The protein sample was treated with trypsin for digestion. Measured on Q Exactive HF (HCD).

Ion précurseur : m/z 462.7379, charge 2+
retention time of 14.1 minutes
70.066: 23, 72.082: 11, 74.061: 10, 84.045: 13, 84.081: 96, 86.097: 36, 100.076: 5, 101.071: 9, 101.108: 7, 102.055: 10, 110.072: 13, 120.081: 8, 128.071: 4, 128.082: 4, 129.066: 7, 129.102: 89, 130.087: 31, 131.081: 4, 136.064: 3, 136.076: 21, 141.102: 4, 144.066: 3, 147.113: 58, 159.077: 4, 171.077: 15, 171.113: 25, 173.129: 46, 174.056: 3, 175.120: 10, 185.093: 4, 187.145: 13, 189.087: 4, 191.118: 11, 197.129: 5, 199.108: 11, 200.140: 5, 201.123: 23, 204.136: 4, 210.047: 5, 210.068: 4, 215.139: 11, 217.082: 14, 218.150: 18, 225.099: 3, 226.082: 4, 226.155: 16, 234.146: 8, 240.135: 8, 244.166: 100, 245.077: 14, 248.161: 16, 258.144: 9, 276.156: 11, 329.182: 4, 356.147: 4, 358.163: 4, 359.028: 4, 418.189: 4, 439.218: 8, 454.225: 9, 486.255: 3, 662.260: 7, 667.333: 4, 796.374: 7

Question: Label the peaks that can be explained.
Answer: 84.045 imm. E-H2O, 84.081 imm. K-NH3, 86.097 imm. L/I, 101.108 a1, 102.055 imm. E, 129.102 y1-H2O, 130.087 y1-NH3, 136.076 imm. Y, 147.113 y1, 240.135 b2-H2O, 258.144 b2, 276.156 y2, 356.147 b3-NH3, 358.163 int. EDL, 439.218 y3, 454.225 precursor-NH3²⁺, 486.255 b4, 667.333 y5, 796.374 y6

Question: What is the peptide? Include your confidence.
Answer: KEDLYEK
Estimated probability: 98%

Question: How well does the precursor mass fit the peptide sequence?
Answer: The error is +1.3 ppm, given a calculated m/z of 462.7373.

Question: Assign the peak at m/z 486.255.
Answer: Ion b4 is the peak at m/z 486.255: the first 4 residues (KEDL), charge 1+.